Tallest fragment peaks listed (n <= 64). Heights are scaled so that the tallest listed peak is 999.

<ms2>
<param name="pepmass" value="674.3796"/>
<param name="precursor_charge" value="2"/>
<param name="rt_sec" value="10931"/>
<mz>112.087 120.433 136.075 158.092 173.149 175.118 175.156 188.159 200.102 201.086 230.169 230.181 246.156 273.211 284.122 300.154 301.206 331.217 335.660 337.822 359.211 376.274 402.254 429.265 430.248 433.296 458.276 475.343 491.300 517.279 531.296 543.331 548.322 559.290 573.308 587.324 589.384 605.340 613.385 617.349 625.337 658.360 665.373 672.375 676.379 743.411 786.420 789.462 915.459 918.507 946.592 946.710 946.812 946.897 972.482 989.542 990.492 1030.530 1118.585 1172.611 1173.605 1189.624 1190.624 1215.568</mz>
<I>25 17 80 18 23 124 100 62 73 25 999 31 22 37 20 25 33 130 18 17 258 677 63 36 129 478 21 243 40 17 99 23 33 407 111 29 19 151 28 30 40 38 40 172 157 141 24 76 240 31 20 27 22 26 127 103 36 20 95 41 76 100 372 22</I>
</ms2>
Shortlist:
#1 [+229.1629]-EAELAGDGK[+229.1629] (99%)
Mods: a TMT 6/10/11-plex tag on the N-terminus and a TMT 6/10/11-plex tag on K9
Precursor mass error: -0.1 ppm
Intensity explained: 67%
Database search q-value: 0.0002
Precursor neutral mass: 1346.745 Da
Stretches of unproven order: none
Annotation:
ion	m/z
AE internal	201.09
tag ion	230.17
a1	331.22
b1	359.21
y1	376.27
a2	402.25
b2	430.25
y2	433.30
a3	531.30
y3	548.32
b3	559.29
y4	605.34
precursor-18^2	665.37
b4	672.38
y5	676.38
b5	743.41
y6	789.46
b7	915.46
y7	918.51
b8	972.48
y8	989.54

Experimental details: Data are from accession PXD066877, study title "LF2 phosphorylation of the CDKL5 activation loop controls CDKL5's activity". Sample: Chlamydomonas reinhardtii. The sample: method: TMT 6-plex, Q Exactive Plus. The proteins underwent trypsin digestion. Fragmentation technique: HCD.